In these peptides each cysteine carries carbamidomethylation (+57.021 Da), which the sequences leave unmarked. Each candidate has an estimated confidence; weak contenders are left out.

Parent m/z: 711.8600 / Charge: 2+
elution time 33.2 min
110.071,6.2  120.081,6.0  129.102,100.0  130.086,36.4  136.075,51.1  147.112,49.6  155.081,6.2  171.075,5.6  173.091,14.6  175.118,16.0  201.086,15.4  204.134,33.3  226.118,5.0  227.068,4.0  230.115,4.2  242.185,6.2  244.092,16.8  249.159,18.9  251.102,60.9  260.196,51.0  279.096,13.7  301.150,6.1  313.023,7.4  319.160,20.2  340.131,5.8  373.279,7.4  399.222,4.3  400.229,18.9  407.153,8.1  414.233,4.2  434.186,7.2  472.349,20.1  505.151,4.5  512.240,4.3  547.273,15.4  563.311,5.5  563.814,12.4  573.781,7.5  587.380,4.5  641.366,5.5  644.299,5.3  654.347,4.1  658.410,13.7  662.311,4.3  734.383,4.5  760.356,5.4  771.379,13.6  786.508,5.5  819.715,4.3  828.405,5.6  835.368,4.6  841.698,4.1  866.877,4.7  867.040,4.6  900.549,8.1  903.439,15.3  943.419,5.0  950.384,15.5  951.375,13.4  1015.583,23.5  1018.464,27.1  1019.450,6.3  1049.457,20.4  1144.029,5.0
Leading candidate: DYQDNKADVILK at M+1
Match confidence: probable
Bonds covered: 10 of 11 | Observed mass: 1421.705 Da (M+1 peak)
Peaks accounted for:
129.102 → y(1)-H2O
130.086 → y(1)-NH3
136.075 → Y immonium
147.112 → y(1)
242.185 → y(2)-H2O
244.092 → int(QD)
251.102 → a(2)
260.196 → y(2)
279.096 → b(2)
373.279 → y(3)
399.222 → int(ADVI)
407.153 → b(3)
414.233 → int(KADV)
472.349 → y(4)
505.151 → b(4)-NH3
563.311 → y(10)-H2O²⁺
563.814 → y(10)-NH3²⁺
587.380 → y(5)
658.410 → y(6)
786.508 → y(7)
835.368 → b(7)
900.549 → y(8)
950.384 → b(8)
1015.583 → y(9)
1049.457 → b(9)

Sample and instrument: The analysed material came from Homo sapiens. The digestion used trypsin. MS2 fragmentation method: HCD.